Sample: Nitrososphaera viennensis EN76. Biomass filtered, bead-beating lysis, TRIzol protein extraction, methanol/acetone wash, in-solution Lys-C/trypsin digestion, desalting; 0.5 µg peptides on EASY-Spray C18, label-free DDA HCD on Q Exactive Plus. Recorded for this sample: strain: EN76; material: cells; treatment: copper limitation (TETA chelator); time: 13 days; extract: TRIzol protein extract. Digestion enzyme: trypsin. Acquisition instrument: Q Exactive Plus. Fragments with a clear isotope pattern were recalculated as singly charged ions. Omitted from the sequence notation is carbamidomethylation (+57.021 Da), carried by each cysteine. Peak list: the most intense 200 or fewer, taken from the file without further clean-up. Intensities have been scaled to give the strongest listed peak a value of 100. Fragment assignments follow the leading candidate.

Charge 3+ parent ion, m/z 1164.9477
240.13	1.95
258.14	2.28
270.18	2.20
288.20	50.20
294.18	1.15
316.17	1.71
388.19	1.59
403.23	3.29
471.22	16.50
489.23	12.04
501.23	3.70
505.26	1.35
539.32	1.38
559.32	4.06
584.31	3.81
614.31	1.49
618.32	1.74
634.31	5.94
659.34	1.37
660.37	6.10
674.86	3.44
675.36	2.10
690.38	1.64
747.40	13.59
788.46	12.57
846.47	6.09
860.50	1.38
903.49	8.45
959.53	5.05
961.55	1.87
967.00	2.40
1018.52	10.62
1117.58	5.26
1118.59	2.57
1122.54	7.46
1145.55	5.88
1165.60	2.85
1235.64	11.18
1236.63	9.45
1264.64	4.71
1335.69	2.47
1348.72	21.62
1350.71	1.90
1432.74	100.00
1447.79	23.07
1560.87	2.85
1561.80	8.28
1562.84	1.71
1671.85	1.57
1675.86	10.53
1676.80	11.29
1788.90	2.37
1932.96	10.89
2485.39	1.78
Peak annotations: 288.20 = y2 +LR; 403.23 = y3 +D; 559.32 = y5 +GV; 660.37 = y6 +T; 788.46 = y7 +K; 903.49 = y8 +D; 1018.52 = y9 +D; 1117.58 = y10 +V; 1264.64 = y11 +F; 1335.69 = y12 +A; 1432.74 = y13 +P; 1561.80 = y14 +E; 1788.90 = y16 +LN; 1932.96 = y18 +GS; 967.00 = y18^2+; 388.19 = b3 +[Gln->pyro-Glu]-QLY; 489.23 = b4 +T; 659.34 = b6 +IG; 1122.54 = b10; 1235.64 = b11 +L; 618.32 = b11^2+; 1348.72 = b12 +I; 674.86 = b12^2+; 1447.79 = b13 +V; 1560.87 = b14 +I; 471.22 = b4-H2O; 584.31 = b5-H2O; 240.13 = int(IGS-H2O); 258.14 = int(IGS); 270.18 = int(VIG); 316.17 = int(PAF); 505.26 = int(DYLI)
Peptide: [Gln->pyro-Glu]-QLYTIGGKDYLIVIGSLNEPAFVDDKTGVDLR (99%)
Modified residues: cyclisation to pyroglutamate on the N-terminus; Chemical formula: C159H250N38O50; Monoisotopic mass: 3491.8188 Da; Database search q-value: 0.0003; Protein: Uncharacterized protein (NVIE_1457, A0A060HQ44); Residues: 30-61; Protein's organism: Nitrososphaera viennensis; Stretches of unproven order: Q1-Y3, I5-G6, G7-Y10, G15-S16, L17-N18, G28-V29, L31-R32